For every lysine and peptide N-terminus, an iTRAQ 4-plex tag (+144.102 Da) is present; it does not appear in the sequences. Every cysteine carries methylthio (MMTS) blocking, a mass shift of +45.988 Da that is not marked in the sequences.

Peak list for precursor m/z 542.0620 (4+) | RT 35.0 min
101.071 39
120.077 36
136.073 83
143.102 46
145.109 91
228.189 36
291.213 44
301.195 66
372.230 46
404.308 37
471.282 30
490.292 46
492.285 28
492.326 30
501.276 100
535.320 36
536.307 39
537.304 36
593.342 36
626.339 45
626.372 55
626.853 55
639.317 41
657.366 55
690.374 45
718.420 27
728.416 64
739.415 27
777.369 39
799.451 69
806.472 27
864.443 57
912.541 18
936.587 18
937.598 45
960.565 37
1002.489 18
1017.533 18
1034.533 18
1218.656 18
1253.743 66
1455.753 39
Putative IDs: {"LNEVGAAIYQKPTSNK": "99%"}
PTMs: only the fixed ones | Molecular formula: C88[13C]9H161N24[15N]3O28 | Mass error: -1.3 ppm | Intensity explained: 39% | Precursor neutral mass: 2164.219 Da
Explained peaks: {"501.276": "b3", "145.109": "tag ion", "136.073": "Imm-Y", "799.451": "b7", "728.416": "b6", "657.366": "b5", "372.230": "b2", "291.213": "y1", "101.071": "Imm-Q", "537.304": "y7-NH3^2", "593.342": "y4", "492.285": "y3", "912.541": "b8"}

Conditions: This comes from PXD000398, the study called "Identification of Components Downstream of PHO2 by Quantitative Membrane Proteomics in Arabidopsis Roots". The sample analysed here came from Arabidopsis thaliana. The study searched for proteins downstream of the ubiquitin-conjugating enzyme PHO2 in Arabidopsis roots. It used iTRAQ-labelled quantitative membrane proteomics, comparing wild type and the pho2 mutant under two phosphate growth conditions, with SCX-fractionated replicate sets. The peptides result from digestion with trypsin. For these measurements the instrument was TripleTOF 5600.